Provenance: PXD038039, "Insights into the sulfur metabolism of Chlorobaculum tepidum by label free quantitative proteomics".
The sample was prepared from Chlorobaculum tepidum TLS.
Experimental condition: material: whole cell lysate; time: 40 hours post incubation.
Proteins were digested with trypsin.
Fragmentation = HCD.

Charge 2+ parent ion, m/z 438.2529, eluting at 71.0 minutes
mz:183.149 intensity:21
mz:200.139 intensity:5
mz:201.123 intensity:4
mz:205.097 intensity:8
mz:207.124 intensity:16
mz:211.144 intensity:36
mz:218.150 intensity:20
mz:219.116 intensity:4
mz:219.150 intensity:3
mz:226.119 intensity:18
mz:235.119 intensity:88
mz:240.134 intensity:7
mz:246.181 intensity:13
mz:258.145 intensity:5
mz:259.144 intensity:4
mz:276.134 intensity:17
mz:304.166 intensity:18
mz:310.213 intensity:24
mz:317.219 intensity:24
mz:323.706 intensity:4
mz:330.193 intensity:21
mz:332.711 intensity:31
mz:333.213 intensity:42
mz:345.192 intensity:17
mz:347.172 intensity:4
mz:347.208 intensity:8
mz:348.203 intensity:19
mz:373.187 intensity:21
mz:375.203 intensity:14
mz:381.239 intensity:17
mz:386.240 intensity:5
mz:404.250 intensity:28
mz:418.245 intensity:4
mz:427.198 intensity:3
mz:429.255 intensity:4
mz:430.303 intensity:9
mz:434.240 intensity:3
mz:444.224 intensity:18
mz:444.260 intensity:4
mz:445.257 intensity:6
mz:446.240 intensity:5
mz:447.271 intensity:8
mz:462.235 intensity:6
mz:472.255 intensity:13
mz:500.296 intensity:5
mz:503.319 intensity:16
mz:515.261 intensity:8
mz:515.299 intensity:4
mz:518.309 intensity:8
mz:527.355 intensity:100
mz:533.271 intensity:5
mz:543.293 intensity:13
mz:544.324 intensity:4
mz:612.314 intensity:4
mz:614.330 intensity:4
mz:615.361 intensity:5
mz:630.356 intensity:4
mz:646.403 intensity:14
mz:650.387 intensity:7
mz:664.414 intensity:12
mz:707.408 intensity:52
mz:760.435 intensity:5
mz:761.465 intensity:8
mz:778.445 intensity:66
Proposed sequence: PAGFVASVK
Estimated probability: 99%
Runners-up: none
Formula: C41H66N10O11 | Precursor error: -0.0 ppm | Matched intensity: 39% | Bond coverage: 7 of 8 | Protein's organism: Chlorobaculum tepidum | Order not shown by the fragments: V8-K9
Labelled peaks: 246.181 is y2, 333.213 is y3, 404.250 is y4, 503.319 is y5, 650.387 is y6, 707.408 is y7, 778.445 is y8, 226.119 is b3, 373.187 is b4, 472.255 is b5, 543.293 is b6, 386.240 is y4-H2O, 760.435 is y8-H2O, 612.314 is b7-H2O, 345.192 is a4, 444.260 is a5, 515.299 is a6, 240.134 is internal VAS-H2O, 258.145 is internal VAS, 276.134 is internal AGF, 304.166 is internal GFV, 375.203 is internal AGFV